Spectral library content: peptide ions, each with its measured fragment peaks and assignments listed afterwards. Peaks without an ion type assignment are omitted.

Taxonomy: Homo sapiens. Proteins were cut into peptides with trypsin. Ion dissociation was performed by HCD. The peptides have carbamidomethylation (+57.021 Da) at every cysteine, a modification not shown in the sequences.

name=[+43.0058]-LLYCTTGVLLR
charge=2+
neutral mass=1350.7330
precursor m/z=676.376
(199.180, 81) = internal-LL-CO | (227.175, 76) = internal-LL | (242.185, 57) = a2 | (249.159, 135) = internal-LY-CO |
(270.180, 607) = b2 | (277.152, 42) = internal-LY | (288.203, 92) = y2 | (296.104, 36) = internal-YC-CO |
(324.100, 89) = internal-YC | (371.233, 56) = y7-H2O 2+ | (401.285, 189) = y3 | (433.244, 122) = b3 |
(437.182, 47) = internal-LYC | (460.253, 63) = y8 2+ | (500.356, 55) = y4 | (541.785, 45) = y9 2+ |
(557.376, 248) = y5 | (658.423, 300) = y6 | (759.470, 699) = y7 | (901.484, 33) = y8-H2O |
(919.500, 1000) = y8 | (1082.563, 783) = y9 | (1195.650, 200) = y10
Assignment confidence: 99%

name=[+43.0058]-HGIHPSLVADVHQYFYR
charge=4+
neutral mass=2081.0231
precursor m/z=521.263
(185.092, 137) = internal-PS | (201.123, 141) = internal-SL | (237.134, 257) = internal-VH | (238.093, 97) = b2 |
(280.165, 100) = internal-PSL-H2O | (286.140, 123) = internal-VAD | (298.174, 117) = internal-PSL | (308.171, 271) = internal-GIH |
(351.177, 190) = b3 | (457.218, 573) = y6 2+ | (485.248, 186) = y3 | (488.231, 158) = b4 |
(506.752, 594) = y7 2+ | (517.007, 136) = precursor-NH3 4+ | (517.259, 148) = precursor-NH3 4+ 13C | (532.271, 274) = y13 3+ |
(535.770, 112) = b10 2+ | (583.306, 152) = internal-PSLVAD | (599.783, 335) = y9 2+ | (648.311, 588) = y4 |
(705.860, 279) = y11 2+ | (749.373, 231) = y12 2+ | (759.336, 121) = y5-NH3 | (776.369, 1000) = y5 |
(797.904, 110) = y13 2+ | (798.406, 132) = y13 2+ 13C | (913.426, 300) = y6 | (1012.500, 102) = y7 |
(1127.528, 115) = y8 | (1198.565, 173) = y9
Assignment confidence: 99%

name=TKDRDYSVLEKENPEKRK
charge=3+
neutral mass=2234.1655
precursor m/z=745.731
(303.213, 89) = y2 | (345.176, 31) = b3 | (386.226, 48) = y6 2+ | (431.308, 242) = y3 |
(441.742, 32) = y7-H2O 2+ | (450.747, 78) = y7 2+ | (469.239, 64) = internal-KENP | (483.237, 89) = b8 2+ |
(514.795, 249) = y8 2+ | (539.779, 88) = b9 2+ | (579.315, 64) = y9 2+ | (604.301, 131) = b10 2+ |
(616.304, 77) = b5 | (631.004, 83) = y15 3+ | (635.858, 88) = y10 2+ | (657.403, 383) = y5 |
(668.348, 118) = b11 2+ | (723.863, 109) = b12-H2O 2+ | (732.870, 320) = b12 2+ | (739.725, 402) = precursor-H2O 3+ |
(740.055, 1000) = precursor-NH3 3+ | (754.425, 24) = y6-NH3 | (771.445, 353) = y6 | (779.367, 28) = b6 |
(781.378, 28) = b13-NH3 2+ | (789.889, 319) = b13 2+ | (810.439, 69) = y13 2+ | (848.387, 25) = b7-H2O |
(866.396, 32) = b7 | (867.952, 26) = y14 2+ | (882.480, 24) = y7-H2O | (883.469, 25) = y7-NH3 |
(900.487, 411) = y7 | (902.937, 206) = b15 2+ | (937.473, 46) = a8 | (946.003, 31) = y15 2+ |
(965.465, 171) = b8 | (1028.583, 144) = y8 | (1050.554, 25) = a9 | (1078.550, 179) = b9 |
(1157.624, 112) = y9 | (1179.598, 27) = a10 | (1207.593, 313) = b10 | (1270.709, 43) = y10 |
(1335.687, 49) = b11 | (1464.733, 32) = b12
Assignment confidence: 98%